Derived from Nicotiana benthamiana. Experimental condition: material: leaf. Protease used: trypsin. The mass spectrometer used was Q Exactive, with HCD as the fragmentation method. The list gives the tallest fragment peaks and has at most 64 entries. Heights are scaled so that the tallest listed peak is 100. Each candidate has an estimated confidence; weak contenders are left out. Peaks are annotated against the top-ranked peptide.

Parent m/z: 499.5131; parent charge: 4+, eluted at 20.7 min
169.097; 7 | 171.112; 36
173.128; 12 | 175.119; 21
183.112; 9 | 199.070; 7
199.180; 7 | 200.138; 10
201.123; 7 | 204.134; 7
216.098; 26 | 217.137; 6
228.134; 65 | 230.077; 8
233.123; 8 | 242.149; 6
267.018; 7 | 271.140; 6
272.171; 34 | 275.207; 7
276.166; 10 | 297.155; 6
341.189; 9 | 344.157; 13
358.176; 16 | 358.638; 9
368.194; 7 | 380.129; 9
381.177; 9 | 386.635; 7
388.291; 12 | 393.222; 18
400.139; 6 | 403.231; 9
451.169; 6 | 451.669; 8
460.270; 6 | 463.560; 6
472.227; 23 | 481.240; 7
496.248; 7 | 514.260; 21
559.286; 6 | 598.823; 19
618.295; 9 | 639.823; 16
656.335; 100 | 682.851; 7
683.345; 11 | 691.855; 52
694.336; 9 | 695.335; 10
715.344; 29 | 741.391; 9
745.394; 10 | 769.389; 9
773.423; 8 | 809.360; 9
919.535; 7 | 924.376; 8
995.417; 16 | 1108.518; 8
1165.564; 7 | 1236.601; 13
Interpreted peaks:
  171.112 b_2
  275.207 y_2
  344.157 internal-TNQ
  368.194 b_4-18
  388.291 y_3
  460.270 y_7(2+)
  496.248 b_5-18
  514.260 b_5
  598.823 y_9(2+)
  656.335 y_10(2+)
  682.851 y_11-18(2+)
  683.345 y_11-17(2+)
  691.855 y_11(2+)
  741.391 y_12(2+)
  919.535 y_7
Hits: {"AVTNQVADNYYRPDLKK": "99%"}
Matched intensity: 35% | Cleavages seen: 8 of 16 | Residues whose order the peaks leave open: A1-V2, T3-Q5, N9-Y10, Y11-D14